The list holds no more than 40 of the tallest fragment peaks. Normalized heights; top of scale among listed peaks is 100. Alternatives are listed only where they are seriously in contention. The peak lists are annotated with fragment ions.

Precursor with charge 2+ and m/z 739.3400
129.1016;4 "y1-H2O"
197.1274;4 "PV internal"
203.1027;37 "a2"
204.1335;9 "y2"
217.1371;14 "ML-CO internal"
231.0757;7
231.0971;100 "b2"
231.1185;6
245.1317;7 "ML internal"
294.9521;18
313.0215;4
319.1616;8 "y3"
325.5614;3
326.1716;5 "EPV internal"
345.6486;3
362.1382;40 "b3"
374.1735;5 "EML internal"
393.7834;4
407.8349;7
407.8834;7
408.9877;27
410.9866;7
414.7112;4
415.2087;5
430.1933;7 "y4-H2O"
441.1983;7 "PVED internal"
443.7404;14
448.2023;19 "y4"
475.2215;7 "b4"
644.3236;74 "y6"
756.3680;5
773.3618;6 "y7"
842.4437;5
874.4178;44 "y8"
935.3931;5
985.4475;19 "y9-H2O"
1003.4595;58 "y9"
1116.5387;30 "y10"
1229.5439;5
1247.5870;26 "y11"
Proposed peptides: {"TEMLETEPVEDGK": 0.99}
Matched intensity: 80% | Cleavages seen: 9 of 12 | Protein's organism: Homo sapiens | Order taken from the database: T1-E2, P8-V9, G12-K13

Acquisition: The sample was prepared from Homo sapiens. MS/MS fragmentation: HCD.